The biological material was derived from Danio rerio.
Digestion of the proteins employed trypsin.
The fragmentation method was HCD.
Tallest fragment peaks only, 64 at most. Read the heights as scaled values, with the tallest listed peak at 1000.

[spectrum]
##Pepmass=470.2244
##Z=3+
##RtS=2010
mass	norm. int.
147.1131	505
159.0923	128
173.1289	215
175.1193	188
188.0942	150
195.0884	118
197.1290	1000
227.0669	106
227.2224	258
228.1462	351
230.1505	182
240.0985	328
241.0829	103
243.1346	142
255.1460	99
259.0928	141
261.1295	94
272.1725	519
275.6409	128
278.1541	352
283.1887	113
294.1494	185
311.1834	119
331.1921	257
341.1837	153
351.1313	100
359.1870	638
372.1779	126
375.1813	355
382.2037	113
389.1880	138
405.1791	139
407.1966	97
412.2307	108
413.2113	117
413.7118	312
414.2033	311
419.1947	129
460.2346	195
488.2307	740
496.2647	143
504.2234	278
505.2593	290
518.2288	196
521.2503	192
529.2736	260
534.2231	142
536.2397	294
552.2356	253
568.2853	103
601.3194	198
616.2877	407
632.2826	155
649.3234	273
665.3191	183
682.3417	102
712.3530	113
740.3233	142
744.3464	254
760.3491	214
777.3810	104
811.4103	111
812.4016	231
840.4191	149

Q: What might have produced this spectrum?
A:
#1 RAM[Oxidation]EQQLEEMK (prob. 95%)

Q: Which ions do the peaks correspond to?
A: 147.1131 (y1); 188.0942 (b3++); 228.1462 (b2); 261.1295 (y2-NH3); 278.1541 (y2); 311.1834 (b3-CH4SO); 372.1779 (int LEE); 375.1813 (b3); 389.1880 (y3-H2O); 407.1966 (y3); 504.2234 (b4); 518.2288 (y4-H2O); 536.2397 (y4); 568.2853 (b5-CH4SO); 632.2826 (b5); 649.3234 (y5); 760.3491 (b6); 777.3810 (y6)

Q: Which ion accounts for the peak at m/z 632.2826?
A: At m/z 632.2826 the ion is b5, which denotes the first 5 residues (RAMEQ), charge 1+.